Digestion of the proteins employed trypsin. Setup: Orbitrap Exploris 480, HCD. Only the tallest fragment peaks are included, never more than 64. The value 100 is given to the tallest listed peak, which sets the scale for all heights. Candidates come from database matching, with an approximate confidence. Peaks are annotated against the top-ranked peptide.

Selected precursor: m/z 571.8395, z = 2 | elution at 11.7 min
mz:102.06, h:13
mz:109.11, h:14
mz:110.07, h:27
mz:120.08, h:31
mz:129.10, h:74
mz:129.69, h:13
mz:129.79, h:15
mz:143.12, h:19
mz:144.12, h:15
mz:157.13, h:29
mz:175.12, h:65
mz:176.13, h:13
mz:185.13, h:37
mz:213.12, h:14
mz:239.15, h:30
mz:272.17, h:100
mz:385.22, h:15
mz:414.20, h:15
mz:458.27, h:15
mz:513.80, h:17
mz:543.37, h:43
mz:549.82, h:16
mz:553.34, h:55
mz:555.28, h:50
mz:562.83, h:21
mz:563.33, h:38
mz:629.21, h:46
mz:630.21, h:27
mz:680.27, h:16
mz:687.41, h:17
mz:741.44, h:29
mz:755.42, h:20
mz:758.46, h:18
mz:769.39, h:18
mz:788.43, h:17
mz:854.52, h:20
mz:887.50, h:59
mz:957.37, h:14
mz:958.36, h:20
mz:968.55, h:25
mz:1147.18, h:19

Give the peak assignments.
102.06 = immonium E; 175.12 = y1; 239.15 = b2-17; 385.22 = b3; 513.80 = y9-17^2+; 562.83 = prec-18^2+; 563.33 = prec-17^2+; 687.41 = y6; 741.44 = b7; 758.46 = y7; 854.52 = b8; 887.50 = y8; 968.55 = b9

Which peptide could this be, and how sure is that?
VREALTALNR
Probability: 0.99
Other contenders: n/a

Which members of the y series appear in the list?
y1, y6, y7 and y8.

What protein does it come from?
Peptidase M20 (DEACI_1360, A0A8S0WFG8), residues 308 to 317.

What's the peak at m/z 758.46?
m/z 758.46 corresponds to y7, i.e. the last 7 residues (ALTALNR), charge 1+.

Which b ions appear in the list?
b3, b7, b8 and b9.